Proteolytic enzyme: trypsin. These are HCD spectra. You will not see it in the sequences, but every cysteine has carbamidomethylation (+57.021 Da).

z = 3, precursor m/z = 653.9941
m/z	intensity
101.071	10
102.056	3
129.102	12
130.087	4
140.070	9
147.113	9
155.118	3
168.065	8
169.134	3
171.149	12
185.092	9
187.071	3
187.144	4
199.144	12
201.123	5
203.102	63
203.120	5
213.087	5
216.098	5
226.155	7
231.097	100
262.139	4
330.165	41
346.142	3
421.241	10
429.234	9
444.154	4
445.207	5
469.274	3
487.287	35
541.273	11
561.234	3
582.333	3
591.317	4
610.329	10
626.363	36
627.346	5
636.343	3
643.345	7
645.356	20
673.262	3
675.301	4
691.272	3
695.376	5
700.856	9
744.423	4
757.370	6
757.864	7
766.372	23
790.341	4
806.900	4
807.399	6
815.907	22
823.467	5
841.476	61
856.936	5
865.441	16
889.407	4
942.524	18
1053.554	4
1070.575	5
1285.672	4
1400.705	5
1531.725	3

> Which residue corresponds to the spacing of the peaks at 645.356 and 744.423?
A difference of 99.067 is observed; it matches valine (V), residue mass 99.068.

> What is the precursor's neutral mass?
The neutral mass is 1958.960 Da, from (m/z − 1.00728) × 3.

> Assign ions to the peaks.
y1 = 147.11 | y2 = 262.14 | y4 = 487.29 | y6 = 645.36 | y7 = 744.42 | y8 = 841.48 | y8++ = 421.24 | y9 = 942.52 | y10 = 1070.58 | y12 = 1285.67 | y12++ = 643.35 | y13 = 1400.71 | y13++ = 700.86 | y14++ = 766.37 | y15++ = 815.91 | y16++ = 865.44 | b2 = 231.10 | b3 = 330.17 | b4 = 429.23 | b6 = 675.30 | y1-H2O = 129.10 | y1-NH3 = 130.09 | y4-H2O = 469.27 | y6-H2O = 627.35 | y8-H2O = 823.47 | y10-NH3 = 1053.55 | y14-H2O++ = 757.37 | y14-NH3++ = 757.86 | y15-H2O++ = 806.90 | y15-NH3++ = 807.40 | y16-NH3++ = 856.94 | b2-H2O = 213.09 | a2 = 203.10 | internal VV-CO = 171.15 | internal VV = 199.14 | internal SQ = 216.10 | internal PK = 226.16 | internal VMN[Deamidated] = 346.14 | internal VVMN[Deamidated] = 445.21 | imm. Q = 101.07 | imm. E = 102.06

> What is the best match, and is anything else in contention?
TEVVMN[Deamidated]SQQTPVGTPKDK
ID confidence: 99%

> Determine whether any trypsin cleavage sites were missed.
Yes; the enzyme missed 1, after K16.

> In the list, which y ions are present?
y1, y2, y4, y6, y7, y8, y9, y10, y12, y13, y14, y15 and y16.

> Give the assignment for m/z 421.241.
m/z 421.241 corresponds to y8++, i.e. the last 8 residues (PVGTPKDK), charge 2+.

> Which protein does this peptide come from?
Paralemmin-1 (PALM, O75781), residues 132 to 149.